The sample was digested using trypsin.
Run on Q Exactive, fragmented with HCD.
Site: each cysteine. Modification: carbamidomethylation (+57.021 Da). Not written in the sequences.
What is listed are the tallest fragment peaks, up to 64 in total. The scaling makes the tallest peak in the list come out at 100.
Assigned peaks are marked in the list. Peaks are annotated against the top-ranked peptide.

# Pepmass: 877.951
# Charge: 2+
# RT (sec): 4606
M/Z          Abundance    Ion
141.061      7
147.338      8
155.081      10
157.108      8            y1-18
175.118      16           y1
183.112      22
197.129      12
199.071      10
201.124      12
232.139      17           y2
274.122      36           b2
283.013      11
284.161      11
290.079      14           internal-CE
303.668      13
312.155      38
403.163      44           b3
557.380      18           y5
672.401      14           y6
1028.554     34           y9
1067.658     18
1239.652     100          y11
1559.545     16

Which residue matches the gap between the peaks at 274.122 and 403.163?
The residue mass of glutamate (E) is 129.043, which matches the gap of 129.041.

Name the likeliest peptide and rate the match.
LCELPNPMQDLVLGR
ID confidence: 99%
Alternatives: -

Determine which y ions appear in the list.
y1, y2, y5, y6, y9 and y11.

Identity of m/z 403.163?
The identity of the m/z 403.163 peak is b3: the first 3 residues (LCE), charge 1+.

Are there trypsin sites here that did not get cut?
No missed cleavages.

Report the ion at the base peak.
The ion observed at m/z 1239.652 is y11. It represents the last 11 residues (PNPMQDLVLGR), charge 1+.